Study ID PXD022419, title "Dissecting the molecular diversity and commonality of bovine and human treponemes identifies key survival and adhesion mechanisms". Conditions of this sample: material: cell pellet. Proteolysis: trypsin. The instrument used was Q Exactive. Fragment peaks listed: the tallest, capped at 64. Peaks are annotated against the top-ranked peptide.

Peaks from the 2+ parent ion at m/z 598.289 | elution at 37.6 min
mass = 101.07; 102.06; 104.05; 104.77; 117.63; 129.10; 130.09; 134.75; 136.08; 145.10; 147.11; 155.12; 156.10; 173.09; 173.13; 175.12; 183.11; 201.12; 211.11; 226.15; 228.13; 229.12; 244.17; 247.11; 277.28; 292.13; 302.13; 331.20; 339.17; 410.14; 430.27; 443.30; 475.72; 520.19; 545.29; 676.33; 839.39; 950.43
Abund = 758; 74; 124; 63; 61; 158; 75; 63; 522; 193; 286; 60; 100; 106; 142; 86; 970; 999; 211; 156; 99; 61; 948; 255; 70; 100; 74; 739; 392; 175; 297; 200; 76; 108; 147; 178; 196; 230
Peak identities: 101.07: immonium Q; 102.06: a1; 104.05: immonium M; 129.10: y1-H2O; 130.09: y1-NH3; 136.08: immonium Y; 147.11: y1; 201.12: a2; 211.11: b2-H2O; 226.15: y2-H2O; 228.13: internal-VQ; 229.12: b2; 244.17: y2; 292.13: internal-QY; 302.13: internal-DVS; 331.20: y3; 339.17: b3-H2O; 410.14: internal-YMD; 430.27: y4; 475.72: y8-NH3(2+); 545.29: y5; 676.33: y6; 839.39: y7; 950.43: y8-NH3
Candidate: EVQYMDVSPK
Conf.: 98%
Competing matches: n/a
Chemical formula: C52H82N12O18S
Calculated monoisotopic mass: 1194.5591 Da
Cleavages seen: 8 of 9
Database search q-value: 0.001
Source protein: DNA-directed RNA polymerase subunit beta (rpoB, A0AA87NM94)